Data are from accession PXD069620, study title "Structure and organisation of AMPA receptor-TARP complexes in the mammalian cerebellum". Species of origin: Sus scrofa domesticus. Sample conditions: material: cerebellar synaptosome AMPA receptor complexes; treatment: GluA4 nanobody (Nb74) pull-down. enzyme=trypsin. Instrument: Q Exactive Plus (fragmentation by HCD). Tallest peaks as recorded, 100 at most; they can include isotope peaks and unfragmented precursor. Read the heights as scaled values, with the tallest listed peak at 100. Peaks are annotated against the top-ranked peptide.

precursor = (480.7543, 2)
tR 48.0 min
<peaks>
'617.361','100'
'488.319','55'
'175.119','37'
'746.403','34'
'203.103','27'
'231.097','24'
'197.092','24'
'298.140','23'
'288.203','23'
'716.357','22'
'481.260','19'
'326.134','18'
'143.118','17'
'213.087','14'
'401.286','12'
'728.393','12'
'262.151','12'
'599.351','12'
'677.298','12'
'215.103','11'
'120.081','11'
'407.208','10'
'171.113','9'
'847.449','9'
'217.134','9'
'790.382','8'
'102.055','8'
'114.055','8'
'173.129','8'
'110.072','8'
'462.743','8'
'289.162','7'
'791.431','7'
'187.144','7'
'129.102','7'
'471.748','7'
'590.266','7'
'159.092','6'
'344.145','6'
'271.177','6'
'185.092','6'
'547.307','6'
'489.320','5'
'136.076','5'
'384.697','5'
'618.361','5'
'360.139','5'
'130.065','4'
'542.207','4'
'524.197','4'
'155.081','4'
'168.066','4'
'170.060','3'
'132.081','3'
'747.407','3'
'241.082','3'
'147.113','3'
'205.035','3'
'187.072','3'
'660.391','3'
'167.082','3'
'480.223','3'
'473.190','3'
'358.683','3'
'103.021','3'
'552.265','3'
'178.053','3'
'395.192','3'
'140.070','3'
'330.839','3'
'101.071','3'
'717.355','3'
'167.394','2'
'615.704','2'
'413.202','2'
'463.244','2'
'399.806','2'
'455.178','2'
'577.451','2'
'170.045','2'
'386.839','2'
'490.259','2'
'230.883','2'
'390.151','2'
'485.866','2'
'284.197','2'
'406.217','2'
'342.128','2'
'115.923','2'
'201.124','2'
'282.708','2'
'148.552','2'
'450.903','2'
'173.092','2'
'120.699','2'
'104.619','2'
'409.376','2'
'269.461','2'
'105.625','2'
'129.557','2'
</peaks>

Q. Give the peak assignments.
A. 175.119 -> y1 +R, 288.203 -> y2 +I, 401.286 -> y3 +I, 488.319 -> y4 +S, 617.361 -> y5 +E, 746.403 -> y6 +E, 847.449 -> y7 +T, 114.055 -> b1 +[Acetyl]-A, 215.103 -> b2 +T, 344.145 -> b3 +E, 473.190 -> b4 +E, 271.177 -> y2-NH3, 599.351 -> y5-H2O, 728.393 -> y6-H2O, 197.092 -> b2-H2O, 326.134 -> b3-H2O, 455.178 -> b4-H2O, 542.207 -> b5-H2O, 471.748 -> p-H2O^2, 173.129 -> int. SI-CO, 201.124 -> int. SI, 203.103 -> int. TE-CO, 213.087 -> int. TE-H2O, 231.097 -> int. TE, 342.128 -> int. TEE-H2O, 360.139 -> int. TEE, 102.055 -> imm E, 489.320 -> y4 iso1, 618.361 -> y5 iso1, 747.407 -> y6 iso1

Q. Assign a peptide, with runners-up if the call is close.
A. [Acetyl]-ATEESIIR - firm

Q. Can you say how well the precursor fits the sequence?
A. By calculation the m/z is 480.7535, which means an error of +1.7 ppm.

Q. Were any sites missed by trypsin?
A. It has none.

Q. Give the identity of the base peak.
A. At m/z 617.361 the ion is y5, which denotes the last 5 residues (ESIIR), charge 1+.